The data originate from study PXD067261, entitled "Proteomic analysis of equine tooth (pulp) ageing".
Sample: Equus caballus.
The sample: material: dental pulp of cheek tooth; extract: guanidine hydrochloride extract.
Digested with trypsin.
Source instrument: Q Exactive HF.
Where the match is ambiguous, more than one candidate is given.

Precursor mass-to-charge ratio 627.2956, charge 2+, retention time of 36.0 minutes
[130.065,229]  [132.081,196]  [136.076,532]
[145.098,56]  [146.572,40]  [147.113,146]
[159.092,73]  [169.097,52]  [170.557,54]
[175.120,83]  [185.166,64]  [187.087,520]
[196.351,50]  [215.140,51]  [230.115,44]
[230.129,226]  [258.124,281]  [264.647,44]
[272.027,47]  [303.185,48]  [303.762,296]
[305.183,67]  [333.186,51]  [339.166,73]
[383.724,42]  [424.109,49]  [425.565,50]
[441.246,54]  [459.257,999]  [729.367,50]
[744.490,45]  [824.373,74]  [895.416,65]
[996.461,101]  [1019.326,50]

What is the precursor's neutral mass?
From (m/z − 1.00728) × 2 we get 1252.577 Da.

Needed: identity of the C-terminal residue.
The residue is lysine (K).

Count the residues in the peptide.
12 amino acid residues.

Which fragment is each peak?
136.076 is Imm-Y, 147.113 is y(1), 159.092 is Imm-W, 230.129 is a(2), 258.124 is b(2), 305.183 is y(3), 441.246 is y(5)-H2O, 459.257 is y(5), 824.373 is y(8), 895.416 is y(9), 996.461 is y(10)

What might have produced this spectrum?
AWTASYDPGSAK - confident